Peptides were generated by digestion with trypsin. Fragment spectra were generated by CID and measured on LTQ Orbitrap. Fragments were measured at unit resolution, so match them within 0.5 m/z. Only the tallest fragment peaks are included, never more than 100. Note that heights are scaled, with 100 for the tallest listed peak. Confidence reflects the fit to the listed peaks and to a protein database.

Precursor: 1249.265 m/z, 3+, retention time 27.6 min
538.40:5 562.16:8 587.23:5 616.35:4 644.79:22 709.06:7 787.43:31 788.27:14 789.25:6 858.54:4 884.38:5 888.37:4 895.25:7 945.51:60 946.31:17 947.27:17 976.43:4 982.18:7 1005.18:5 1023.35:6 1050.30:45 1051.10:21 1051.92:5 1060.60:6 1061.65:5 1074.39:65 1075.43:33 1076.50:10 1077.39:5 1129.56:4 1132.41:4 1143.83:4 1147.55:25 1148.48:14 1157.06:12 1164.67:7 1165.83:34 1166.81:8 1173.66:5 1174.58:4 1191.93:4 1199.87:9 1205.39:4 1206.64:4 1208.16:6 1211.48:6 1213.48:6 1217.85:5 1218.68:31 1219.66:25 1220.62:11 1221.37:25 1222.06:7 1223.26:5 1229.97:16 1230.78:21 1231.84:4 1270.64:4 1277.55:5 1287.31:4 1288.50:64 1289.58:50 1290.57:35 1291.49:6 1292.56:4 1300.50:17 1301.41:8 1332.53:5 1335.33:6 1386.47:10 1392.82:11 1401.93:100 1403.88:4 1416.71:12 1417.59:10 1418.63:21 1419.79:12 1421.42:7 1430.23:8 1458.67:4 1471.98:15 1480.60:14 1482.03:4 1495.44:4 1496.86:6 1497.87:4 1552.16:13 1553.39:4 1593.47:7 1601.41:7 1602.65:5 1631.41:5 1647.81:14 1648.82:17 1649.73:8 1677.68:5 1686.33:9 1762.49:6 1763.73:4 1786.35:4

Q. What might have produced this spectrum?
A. {"[TMT6plex]-REESPMDVDQPSPSAQDTQSIASDGTPQGEK[TMT6plex]": 0.99}

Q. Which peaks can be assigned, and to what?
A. y5 at 787.43, y6 at 888.37, y7 at 945.51, y8 at 1060.60, y9 at 1147.55, y10 at 1218.68, y12 at 1418.63, y14 at 1647.81, y21²⁺ at 1165.83, y22²⁺ at 1229.97, y23²⁺ at 1287.31, y28²⁺ at 1552.16, b7 at 1074.39, b8 at 1173.66, b9 at 1288.50, b9²⁺ at 644.79, b10 at 1416.71, b17²⁺ at 1050.30, b19²⁺ at 1164.67, b20²⁺ at 1208.16, b22²⁺ at 1300.50, b26²⁺ at 1480.60, y9-H2O at 1129.56, b9-H2O at 1270.64, a3 at 616.35, y21-NH3²⁺ or y21-H2O²⁺ at 1157.06, y5 M+1 at 788.27, y7 M+1 at 946.31, y8 M+1 at 1061.65, b7 M+1 at 1075.43, y9 M+1 at 1148.48, b8 M+1 at 1174.58, y10 M+1 at 1219.66, b9 M+1 at 1289.58, b10 M+1 at 1417.59, y12 M+1 at 1419.79, y14 M+1 at 1648.82

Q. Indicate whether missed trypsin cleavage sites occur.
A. The sequence shows 1: after R1.

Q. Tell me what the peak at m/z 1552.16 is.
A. The peak at m/z 1552.16 is assigned to y28²⁺, which represents the last 28 residues (SPMDVDQPSPSAQDTQSIASDGTPQGEK), charge 2+.

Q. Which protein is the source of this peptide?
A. E3 ubiquitin-protein ligase HUWE1 (HUWE1, Q7Z6Z7), residues 3805 to 3835.

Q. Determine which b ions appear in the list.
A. b7, b8, b9, b10, b17, b19, b20, b22 and b26.